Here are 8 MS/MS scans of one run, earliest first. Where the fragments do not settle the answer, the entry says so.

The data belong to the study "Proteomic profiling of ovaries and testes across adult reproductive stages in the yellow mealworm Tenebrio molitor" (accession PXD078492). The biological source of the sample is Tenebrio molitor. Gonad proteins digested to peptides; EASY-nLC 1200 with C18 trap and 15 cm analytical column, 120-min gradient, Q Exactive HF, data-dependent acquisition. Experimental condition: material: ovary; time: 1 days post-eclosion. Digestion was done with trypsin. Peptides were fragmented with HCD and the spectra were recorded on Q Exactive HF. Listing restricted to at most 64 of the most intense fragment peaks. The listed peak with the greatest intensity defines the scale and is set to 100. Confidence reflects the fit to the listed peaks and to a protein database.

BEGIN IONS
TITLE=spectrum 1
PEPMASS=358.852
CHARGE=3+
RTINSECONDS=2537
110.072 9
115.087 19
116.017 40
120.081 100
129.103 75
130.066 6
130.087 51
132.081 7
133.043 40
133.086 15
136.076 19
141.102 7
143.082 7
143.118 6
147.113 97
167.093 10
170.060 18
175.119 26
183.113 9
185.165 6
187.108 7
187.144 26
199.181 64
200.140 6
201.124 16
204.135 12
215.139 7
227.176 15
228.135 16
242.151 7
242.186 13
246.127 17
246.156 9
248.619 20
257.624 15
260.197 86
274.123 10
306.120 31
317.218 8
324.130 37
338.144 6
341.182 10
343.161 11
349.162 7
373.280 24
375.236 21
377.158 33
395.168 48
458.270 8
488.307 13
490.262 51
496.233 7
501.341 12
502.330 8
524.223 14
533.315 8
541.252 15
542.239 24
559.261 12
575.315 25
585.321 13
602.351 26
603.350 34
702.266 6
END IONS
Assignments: [(110.072, "imm. H"), (120.081, "imm. F"), (129.103, "y1-H2O"), (130.087, "y1-NH3"), (133.043, "imm. C(cam)"), (147.113, "y1"), (187.144, "y3^2"), (199.181, "IL-CO internal"), (227.176, "IL internal"), (242.186, "y2-H2O"), (246.127, "C(cam)I-CO internal"), (260.197, "y2"), (274.123, "C(cam)I internal"), (306.120, "b2-H2O"), (324.130, "b2"), (373.280, "y3"), (377.158, "b3-H2O"), (395.168, "b3"), (524.223, "b4-H2O"), (533.315, "y4"), (542.239, "b4"), (702.266, "b5")]
Assignment: EH(cam)AFC(cam)ILK
Conf.: 35%
Alternatives: (cam)-EHAFC(cam)ILK (30%); E(cam)HAFC(cam)ILK (10%)
Measured neutral mass: 1073.534 Da

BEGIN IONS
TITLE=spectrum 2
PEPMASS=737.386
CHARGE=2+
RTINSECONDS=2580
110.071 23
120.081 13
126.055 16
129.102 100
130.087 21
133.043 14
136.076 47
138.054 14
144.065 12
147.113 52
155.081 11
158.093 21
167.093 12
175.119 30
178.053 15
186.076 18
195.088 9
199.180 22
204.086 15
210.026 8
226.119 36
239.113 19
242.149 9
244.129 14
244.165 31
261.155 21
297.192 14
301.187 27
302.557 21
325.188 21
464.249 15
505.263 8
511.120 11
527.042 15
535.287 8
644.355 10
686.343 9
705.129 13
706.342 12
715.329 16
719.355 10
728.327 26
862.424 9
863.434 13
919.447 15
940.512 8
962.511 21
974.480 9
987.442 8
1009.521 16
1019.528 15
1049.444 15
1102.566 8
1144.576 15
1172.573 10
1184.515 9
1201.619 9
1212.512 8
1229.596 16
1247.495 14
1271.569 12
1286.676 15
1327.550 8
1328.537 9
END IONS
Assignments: [(129.102, "y1-H2O"), (130.087, "y1-NH3"), (133.043, "imm. C(cam)"), (136.076, "imm. Y"), (147.113, "y1"), (244.165, "y2"), (301.187, "y3"), (464.249, "y4"), (505.263, "b9^2"), (535.287, "y5"), (1009.521, "b9"), (1172.573, "b10"), (1229.596, "b11")]
Assignment: RITC(cam)PPNVAYGPK with an M+1 precursor
Conf.: 65%
Measured neutral mass: 1472.757 Da (M+1 peak)

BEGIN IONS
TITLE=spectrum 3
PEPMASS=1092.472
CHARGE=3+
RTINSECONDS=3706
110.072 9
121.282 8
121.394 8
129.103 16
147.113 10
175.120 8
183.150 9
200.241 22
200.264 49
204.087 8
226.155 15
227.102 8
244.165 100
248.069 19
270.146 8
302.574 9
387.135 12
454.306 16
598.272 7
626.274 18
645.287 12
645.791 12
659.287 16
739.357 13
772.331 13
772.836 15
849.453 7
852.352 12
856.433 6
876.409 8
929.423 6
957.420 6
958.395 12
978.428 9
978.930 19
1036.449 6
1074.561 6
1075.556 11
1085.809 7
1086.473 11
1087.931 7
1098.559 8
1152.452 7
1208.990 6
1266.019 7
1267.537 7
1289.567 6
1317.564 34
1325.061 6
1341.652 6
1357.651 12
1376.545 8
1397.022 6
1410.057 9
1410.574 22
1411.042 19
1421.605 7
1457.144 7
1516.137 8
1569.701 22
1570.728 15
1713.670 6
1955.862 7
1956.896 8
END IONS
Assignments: [(110.072, "imm. H"), (129.103, "y1-H2O"), (147.113, "y1"), (226.155, "y2-H2O"), (227.102, "PE internal"), (244.165, "y2"), (248.069, "b2"), (387.135, "PEC(cam) internal"), (454.306, "y4"), (626.274, "b6"), (659.287, "b12^2"), (739.357, "b7"), (772.331, "b14^2"), (772.836, "b14^2 isotope"), (852.352, "b15^2"), (856.433, "y8"), (876.409, "b8"), (958.395, "b17^2"), (978.428, "y18^2"), (978.930, "y18^2 isotope"), (1036.449, "b9"), (1085.809, "parent-NH3^3"), (1087.931, "b20^2"), (1098.559, "y10"), (1152.452, "b21^2"), (1208.990, "b22^2"), (1266.019, "b23^2"), (1267.537, "y23^2"), (1289.567, "a12"), (1317.564, "b12"), (1357.651, "y13"), (1410.057, "b26^2"), (1569.701, "y15"), (1955.862, "y18")]
Assignment: SC(cam)IAGHLHC(cam)SGHPEC(cam)PDGSDELNC(cam)GAPIPK with an M+3 precursor
Conf.: 99%
Calculated mass: 3271.3903 Da | Species: Tenebrio molitor | Measured neutral mass: 3274.394 Da (M+3 peak) | Stretches of unproven order: S1-C2, I3-H6, S10-H12, P13-E14, P16-D17, G18-D20, C24-A26, P27-I28

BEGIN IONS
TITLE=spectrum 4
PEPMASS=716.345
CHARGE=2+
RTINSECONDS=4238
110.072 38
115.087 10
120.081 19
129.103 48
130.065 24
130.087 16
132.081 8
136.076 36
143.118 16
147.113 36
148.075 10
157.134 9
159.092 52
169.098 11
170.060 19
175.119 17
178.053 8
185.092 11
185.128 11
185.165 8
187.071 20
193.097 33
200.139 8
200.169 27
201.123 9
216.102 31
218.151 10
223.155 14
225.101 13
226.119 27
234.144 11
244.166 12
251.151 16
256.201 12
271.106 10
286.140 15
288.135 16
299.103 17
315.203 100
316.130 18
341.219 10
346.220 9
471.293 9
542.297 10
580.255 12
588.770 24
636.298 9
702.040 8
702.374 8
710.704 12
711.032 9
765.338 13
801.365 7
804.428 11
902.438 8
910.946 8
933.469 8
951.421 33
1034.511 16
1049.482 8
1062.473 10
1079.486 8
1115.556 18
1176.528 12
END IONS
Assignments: [(129.103, "y1-H2O"), (130.087, "y1-NH3"), (147.113, "y1"), (159.092, "imm. W"), (200.139, "y2-H2O"), (201.123, "y2-NH3"), (218.151, "y2"), (288.135, "a2"), (315.203, "y3"), (316.130, "b2"), (1115.556, "y11")]
Assignment: WEGTDEADLVPAK with an M+1 precursor
Conf.: 80%
Measured neutral mass: 1430.675 Da (M+1 peak)

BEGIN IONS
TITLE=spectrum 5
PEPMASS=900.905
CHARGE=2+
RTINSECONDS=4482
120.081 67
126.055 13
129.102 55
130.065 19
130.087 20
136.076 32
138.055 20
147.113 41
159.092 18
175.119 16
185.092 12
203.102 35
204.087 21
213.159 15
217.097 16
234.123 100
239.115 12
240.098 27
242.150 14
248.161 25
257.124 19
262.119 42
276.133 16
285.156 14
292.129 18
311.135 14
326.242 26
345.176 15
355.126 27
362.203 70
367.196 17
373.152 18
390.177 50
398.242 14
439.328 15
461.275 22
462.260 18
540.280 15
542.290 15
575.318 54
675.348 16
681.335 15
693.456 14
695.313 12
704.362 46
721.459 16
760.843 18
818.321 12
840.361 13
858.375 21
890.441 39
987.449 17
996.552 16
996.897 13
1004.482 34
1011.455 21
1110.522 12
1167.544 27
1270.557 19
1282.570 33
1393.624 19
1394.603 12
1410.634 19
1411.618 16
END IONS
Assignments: [(120.081, "imm. F"), (129.102, "y1-H2O"), (130.087, "y1-NH3"), (136.076, "imm. Y"), (147.113, "y1"), (159.092, "imm. W"), (234.123, "a2"), (248.161, "y2"), (257.124, "QQ internal"), (262.119, "b2"), (276.133, "FQ internal"), (345.176, "y3-NH3"), (362.203, "y3"), (373.152, "b3-NH3"), (390.177, "b3"), (461.275, "y4"), (575.318, "y5"), (704.362, "y6"), (760.843, "y12-H2O^2"), (890.441, "y7"), (987.449, "y8-NH3"), (1004.482, "y8"), (1167.544, "y9"), (1282.570, "y10"), (1410.634, "y11")]
Assignment: NFQQDYNWENVNTK with an M+1 precursor
Conf.: 99%
Calculated mass: 1798.7911 Da | Species: Tenebrio molitor | Measured neutral mass: 1799.795 Da (M+1 peak) | Stretches of unproven order: N1-F2

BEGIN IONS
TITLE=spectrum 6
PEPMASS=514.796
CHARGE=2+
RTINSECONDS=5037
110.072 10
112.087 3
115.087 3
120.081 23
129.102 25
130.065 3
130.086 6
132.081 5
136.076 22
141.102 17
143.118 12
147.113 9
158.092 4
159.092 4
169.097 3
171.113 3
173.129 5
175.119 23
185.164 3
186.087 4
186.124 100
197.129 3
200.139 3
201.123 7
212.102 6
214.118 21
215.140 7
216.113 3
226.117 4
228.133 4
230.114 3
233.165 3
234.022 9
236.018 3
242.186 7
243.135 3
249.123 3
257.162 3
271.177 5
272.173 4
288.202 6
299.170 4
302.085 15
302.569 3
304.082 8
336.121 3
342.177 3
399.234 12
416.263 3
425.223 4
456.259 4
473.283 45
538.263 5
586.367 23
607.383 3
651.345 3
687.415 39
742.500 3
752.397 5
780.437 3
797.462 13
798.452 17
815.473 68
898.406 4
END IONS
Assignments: [(112.087, "imm. R-NH3"), (143.118, "IG-CO internal"), (158.092, "y1-NH3"), (171.113, "IG internal"), (175.119, "y1"), (186.087, "GQ internal"), (186.124, "a2"), (197.129, "TI-H2O internal"), (200.139, "VQ-CO internal"), (212.102, "QT-H2O internal"), (214.118, "b2"), (215.140, "TI internal"), (228.133, "VQ internal"), (230.114, "QT internal"), (271.177, "y2-NH3"), (288.202, "y2"), (299.170, "IGQ internal"), (342.177, "b3"), (399.234, "y3-NH3"), (416.263, "y3"), (456.259, "y4-NH3"), (473.283, "y4"), (586.367, "y5"), (687.415, "y6"), (797.462, "y7-H2O"), (798.452, "y7-NH3"), (815.473, "y7")]
Assignment: (cam)-GVQTIGQLR
Conf.: 70%
Measured neutral mass: 1027.577 Da

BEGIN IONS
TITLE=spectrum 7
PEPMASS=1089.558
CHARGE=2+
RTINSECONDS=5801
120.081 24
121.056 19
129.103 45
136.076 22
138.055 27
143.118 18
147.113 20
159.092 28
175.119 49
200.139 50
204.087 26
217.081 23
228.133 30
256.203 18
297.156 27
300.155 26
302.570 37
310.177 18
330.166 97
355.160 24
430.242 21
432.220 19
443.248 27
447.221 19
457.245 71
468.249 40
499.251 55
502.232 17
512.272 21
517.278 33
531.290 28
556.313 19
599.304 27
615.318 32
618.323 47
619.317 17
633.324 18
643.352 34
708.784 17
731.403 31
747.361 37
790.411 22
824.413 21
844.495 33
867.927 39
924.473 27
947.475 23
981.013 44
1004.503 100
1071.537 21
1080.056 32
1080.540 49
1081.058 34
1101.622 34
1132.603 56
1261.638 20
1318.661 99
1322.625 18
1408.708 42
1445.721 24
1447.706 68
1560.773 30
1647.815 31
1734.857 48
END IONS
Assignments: [(175.119, "y1"), (200.139, "VQ-CO internal"), (217.081, "b2"), (228.133, "VQ internal"), (300.155, "LEG internal"), (330.166, "b3"), (432.220, "y3"), (443.248, "b4"), (512.272, "b5-H2O"), (531.290, "y4"), (599.304, "b6-H2O"), (747.361, "y6"), (824.413, "y15^2"), (867.927, "y16^2"), (924.473, "y17^2"), (947.475, "y8"), (981.013, "y18^2"), (1004.503, "y9"), (1080.056, "parent-H2O^2"), (1080.540, "parent-NH3^2"), (1132.603, "y10"), (1261.638, "y11"), (1318.661, "y12"), (1447.706, "y13"), (1560.773, "y14"), (1647.815, "y15"), (1734.857, "y16")]
Assignment: TDLLSSLEGEKGSLSEVQER with an M+1 precursor
Conf.: 90%
Calculated mass: 2176.0859 Da | Species: Tenebrio molitor | Measured neutral mass: 2177.101 Da (M+1 peak) | Stretches of unproven order: T1-D2, S13-L14, S15-E16, Q18-E19

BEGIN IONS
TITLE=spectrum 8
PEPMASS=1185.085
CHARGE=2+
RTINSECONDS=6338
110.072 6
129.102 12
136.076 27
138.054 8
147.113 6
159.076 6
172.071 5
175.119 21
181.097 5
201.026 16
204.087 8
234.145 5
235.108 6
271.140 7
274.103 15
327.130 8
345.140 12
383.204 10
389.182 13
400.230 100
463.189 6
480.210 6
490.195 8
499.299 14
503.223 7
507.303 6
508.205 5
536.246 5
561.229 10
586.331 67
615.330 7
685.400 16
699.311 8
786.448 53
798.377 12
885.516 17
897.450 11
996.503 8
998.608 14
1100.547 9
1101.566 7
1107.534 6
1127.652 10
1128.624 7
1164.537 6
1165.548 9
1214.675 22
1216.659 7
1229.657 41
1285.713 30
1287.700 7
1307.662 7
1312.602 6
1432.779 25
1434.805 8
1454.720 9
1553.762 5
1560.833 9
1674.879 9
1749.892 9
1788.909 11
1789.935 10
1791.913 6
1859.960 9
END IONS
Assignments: [(136.076, "imm. Y"), (159.076, "b2"), (175.119, "y1"), (235.108, "AY internal"), (274.103, "b3"), (327.130, "b4-H2O"), (345.140, "b4"), (383.204, "y3-NH3"), (400.230, "y3"), (480.210, "a5"), (490.195, "b5-H2O"), (499.299, "y4"), (508.205, "b5"), (561.229, "b6-H2O"), (586.331, "y5"), (685.400, "y6"), (786.448, "y7"), (885.516, "y8"), (998.608, "y9"), (1127.652, "y10"), (1214.675, "y11"), (1285.713, "y12"), (1432.779, "y13"), (1560.833, "y14"), (1674.879, "y15"), (1788.909, "y16"), (1859.960, "y17")]
Assignment: SADAYANNQFASELVTVSVPQR with an M+2 precursor
Conf.: 99%
Calculated mass: 2366.1503 Da | Species: Tenebrio molitor | Measured neutral mass: 2368.155 Da (M+2 peak) | Stretches of unproven order: S1-A2, P20-Q21